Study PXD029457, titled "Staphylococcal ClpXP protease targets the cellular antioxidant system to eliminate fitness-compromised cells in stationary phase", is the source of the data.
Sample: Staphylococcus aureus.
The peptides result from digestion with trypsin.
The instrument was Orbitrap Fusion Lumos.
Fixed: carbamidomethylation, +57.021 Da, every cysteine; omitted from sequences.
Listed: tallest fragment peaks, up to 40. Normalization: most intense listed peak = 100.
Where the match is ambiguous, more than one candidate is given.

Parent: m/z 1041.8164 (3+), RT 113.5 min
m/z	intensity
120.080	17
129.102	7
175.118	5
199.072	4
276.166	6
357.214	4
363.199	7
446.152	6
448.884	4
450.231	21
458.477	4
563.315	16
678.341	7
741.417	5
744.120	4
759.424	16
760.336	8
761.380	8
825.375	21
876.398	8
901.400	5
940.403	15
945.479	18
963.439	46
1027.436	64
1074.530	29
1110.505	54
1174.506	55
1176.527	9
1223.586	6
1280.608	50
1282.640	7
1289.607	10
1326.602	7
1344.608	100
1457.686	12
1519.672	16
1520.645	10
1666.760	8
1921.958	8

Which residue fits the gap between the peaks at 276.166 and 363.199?
The observed gap, 87.033, agrees with the residue mass of serine (S), 87.032.

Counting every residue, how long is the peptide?
Peptide length = 28 residues.

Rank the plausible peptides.
KVETSTLGEESENDFIGLFSDM[Oxidation]DLSSTR [0.99]

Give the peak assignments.
1344.608 is y12, 1027.436 is y9, 1174.506 is y10, 1110.505 is y10-CH4SO, 1280.608 is y12-CH4SO, 963.439 is y9-CH4SO, 1074.530 is b10, 825.375 is y7, 450.231 is y4, 945.479 is b9, 120.080 is imm F, 563.315 is y5, 1519.672 is b14, 759.424 is b7, 940.403 is y8, 1457.686 is y13, 1666.760 is b15, 760.336 is b14++, 761.380 is y7-CH4SO, 1326.602 is y12-H2O, 678.341 is y6, 363.199 is y3, 1223.586 is y11-CH4SO, 276.166 is y2, 446.152 is internal-SEND, 741.417 is b7-H2O, 175.118 is y1, 357.214 is b3

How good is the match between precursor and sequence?
The error is +1.2 ppm relative to the theoretical m/z of 1041.8152.

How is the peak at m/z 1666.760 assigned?
You are looking at b15 at m/z 1666.760, which corresponds to the first 15 residues (KVETSTLGEESENDF), charge 1+.

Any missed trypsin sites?
Missed sites: 1, after K1.